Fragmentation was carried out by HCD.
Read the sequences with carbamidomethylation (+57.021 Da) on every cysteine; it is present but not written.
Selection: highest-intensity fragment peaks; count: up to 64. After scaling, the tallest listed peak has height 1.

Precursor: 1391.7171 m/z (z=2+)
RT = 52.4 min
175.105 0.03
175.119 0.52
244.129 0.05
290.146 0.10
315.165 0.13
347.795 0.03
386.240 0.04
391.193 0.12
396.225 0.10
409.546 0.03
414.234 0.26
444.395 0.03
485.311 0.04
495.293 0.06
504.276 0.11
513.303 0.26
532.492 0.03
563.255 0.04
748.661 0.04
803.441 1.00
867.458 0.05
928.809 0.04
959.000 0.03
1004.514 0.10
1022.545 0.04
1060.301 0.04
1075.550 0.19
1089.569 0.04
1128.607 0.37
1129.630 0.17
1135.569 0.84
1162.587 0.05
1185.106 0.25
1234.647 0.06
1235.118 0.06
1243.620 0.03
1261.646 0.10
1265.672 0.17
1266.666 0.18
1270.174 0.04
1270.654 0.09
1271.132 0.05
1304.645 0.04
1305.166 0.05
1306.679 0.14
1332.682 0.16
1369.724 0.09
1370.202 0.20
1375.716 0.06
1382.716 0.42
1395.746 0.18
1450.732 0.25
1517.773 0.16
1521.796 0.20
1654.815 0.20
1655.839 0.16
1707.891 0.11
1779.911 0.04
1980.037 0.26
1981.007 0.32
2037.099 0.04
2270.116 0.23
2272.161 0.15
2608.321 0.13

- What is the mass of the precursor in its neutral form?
  2781.420 Da, i.e. (m/z − 1.00728) × 2.

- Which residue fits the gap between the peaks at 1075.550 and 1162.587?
  Delta = 87.037; match: serine (S) (residue mass 87.032).

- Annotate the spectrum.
  803.44 (y6) | 1135.57 (y20(2+)) | 175.12 (y1) | 1382.72 (p-H2O(2+)) | 1128.61 (y9) | 513.30 (b6) | 414.23 (b5) | 1185.11 (y21(2+)) | 1450.73 (y12) | 2270.12 (y20) | 1521.80 (y13) | 1654.82 (b17) | 1075.55 (b11) | 1266.67 (y10 13C) | 1265.67 (y10) | 1332.68 (b14) | 1517.77 (b16) | 315.17 (b4) | 2608.32 (b25) | 391.19 (y3) | 1707.89 (y15) | 504.28 (y4) | 290.15 (y2) | 1004.51 (b10) | 1261.65 (b13) | 396.23 (b5-H2O) | 1234.65 (y22(2+)) | 495.29 (b6-H2O) | 1375.72 (y11-H2O) | 1162.59 (b12) | 867.46 (b9) | 244.13 (b3) | 485.31 (a6) | 1304.65 (b25(2+)) | 386.24 (a5) | 563.26 (int(PEQHA)) | 1270.17 (y23(2+))

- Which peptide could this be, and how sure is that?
  TAAAVVPEQHASVAGQHPLDWLLTDR (99%)

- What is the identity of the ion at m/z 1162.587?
  What appears at m/z 1162.587 is b12, namely the first 12 residues (TAAAVVPEQHAS), charge 1+.

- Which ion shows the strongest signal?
  Peak at m/z 803.441, assigned y6: the last 6 residues (WLLTDR), charge 1+.

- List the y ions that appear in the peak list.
  y1, y2, y3, y4, y6, y9, y10, y12, y13, y15, y20, y21, y22 and y23.